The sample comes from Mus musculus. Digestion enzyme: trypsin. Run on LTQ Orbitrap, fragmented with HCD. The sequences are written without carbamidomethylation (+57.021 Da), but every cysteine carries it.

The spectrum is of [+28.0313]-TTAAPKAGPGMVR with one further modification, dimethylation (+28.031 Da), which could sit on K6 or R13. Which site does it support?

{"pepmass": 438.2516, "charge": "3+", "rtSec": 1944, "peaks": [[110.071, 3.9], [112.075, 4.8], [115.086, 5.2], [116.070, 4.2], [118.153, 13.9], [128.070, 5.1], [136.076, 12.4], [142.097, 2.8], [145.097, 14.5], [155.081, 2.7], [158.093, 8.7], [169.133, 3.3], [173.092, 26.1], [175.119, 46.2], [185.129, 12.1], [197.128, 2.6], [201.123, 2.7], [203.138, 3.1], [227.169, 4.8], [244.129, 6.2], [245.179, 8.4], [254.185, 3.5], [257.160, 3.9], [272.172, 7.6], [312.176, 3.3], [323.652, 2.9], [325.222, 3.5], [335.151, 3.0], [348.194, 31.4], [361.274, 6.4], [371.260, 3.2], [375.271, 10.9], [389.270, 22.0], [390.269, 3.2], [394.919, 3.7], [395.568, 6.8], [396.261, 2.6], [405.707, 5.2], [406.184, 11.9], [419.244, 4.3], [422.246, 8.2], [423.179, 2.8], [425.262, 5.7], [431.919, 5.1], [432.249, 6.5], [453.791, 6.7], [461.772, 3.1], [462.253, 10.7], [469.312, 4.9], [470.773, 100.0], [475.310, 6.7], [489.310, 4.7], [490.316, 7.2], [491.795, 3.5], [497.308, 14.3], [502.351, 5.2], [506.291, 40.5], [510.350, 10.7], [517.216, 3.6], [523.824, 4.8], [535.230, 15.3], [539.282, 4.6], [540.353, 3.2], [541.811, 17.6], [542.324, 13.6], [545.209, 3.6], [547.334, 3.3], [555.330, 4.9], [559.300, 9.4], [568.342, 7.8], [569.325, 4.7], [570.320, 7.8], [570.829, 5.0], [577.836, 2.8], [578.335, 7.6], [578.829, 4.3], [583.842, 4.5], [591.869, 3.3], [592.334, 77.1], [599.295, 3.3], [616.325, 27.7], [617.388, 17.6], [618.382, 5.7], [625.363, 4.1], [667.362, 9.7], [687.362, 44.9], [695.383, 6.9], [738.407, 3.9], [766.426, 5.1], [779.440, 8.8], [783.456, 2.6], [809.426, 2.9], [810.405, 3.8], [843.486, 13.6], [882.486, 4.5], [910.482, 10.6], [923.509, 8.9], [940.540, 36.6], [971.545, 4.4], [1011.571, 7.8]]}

The modification is located at K6, i.e. [+28.0313]-TTAAPK[+28.0313]AGPGMVR. The site that agrees with y1 at 175.119, y6 at 616.325 and y7 at 687.362 is K6 and not R13.

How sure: very likely
Fragment annotation:
y9²⁺ 470.773
y12²⁺ 592.334
y1 175.119
y7 687.362
y10²⁺ 506.291
y9 940.540
y6 616.325
internal-TA 173.092
y11²⁺ 541.811
internal-TA-CO 145.097
y8 843.486
y4 462.253
y5 559.300
y9-NH3 923.509
y1-NH3 158.093
y8²⁺ 422.246
y10 1011.571
precursor-H2O³⁺ 432.249
internal-TAA 244.129
y2-NH3 257.160
internal-APK[+28.0313] 325.222
internal-PK[+28.0313] 254.185
y6-NH3 599.295
a2 203.138
internal-GP 155.081
internal-AAPK[+28.0313] 396.261